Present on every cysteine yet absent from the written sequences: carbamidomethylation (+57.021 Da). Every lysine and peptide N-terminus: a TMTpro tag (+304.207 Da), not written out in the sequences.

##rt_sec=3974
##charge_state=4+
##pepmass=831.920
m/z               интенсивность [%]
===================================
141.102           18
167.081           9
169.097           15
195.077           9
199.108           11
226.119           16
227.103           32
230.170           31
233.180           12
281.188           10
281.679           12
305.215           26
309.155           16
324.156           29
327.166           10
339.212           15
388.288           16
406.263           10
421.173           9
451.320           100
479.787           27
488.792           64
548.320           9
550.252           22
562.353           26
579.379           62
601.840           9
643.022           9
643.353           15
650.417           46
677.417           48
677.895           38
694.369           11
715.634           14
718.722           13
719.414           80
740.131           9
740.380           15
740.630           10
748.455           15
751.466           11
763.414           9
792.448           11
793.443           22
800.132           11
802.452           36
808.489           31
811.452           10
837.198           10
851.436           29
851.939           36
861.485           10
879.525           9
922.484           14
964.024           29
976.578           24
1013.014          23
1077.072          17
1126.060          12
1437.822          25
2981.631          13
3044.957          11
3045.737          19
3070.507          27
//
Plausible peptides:
- TSNSVEKT[Phospho]PS[Phospho]PPEPEPAGTAQK, probability 99%
Calculated mass: 3323.6509 Da
Share of listed intensity explained: 66%
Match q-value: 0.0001
Measured neutral mass: 3323.651 Da
Residues whose order the peaks leave open: S2-S4, T8-S10, P11-E13, P14-E15
Ions assigned:
mz,ion
451.320,y1
579.379,y2
650.417,y3
751.466,y4
808.489,y5
879.525,y6
976.578,y7
488.792,y7^2
601.840,y9^2
763.414,y12^2
406.263,b1
694.369,b4
793.443,b5
922.484,b6
677.895,b7^2
562.353,y2-NH3
281.679,y2-NH3^2
479.787,y7-H2O^2
1437.822,b8-H3PO4
719.414,b8-H3PO4^2
851.436,b10-H3PO4^2
1013.014,b13-H3PO4^2
1126.060,b15-H3PO4^2
141.102,internal PA-CO
169.097,internal PA
199.108,internal PE-CO
226.119,internal PAG
227.103,internal PE
324.156,internal PPE
327.166,internal PAGT
550.252,internal PPEPE
748.455,internal SVEK
305.215,whole tag
851.939,b10-H3PO4^2 iso1

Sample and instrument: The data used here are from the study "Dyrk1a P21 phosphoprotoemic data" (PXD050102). Organism: Mus musculus. Recorded for this sample: material: whole brain; time: postnatal day 21; extract: phosphopeptide immunoaffinity enrichment. Digestion enzyme: trypsin. Measured on Orbitrap Fusion (HCD).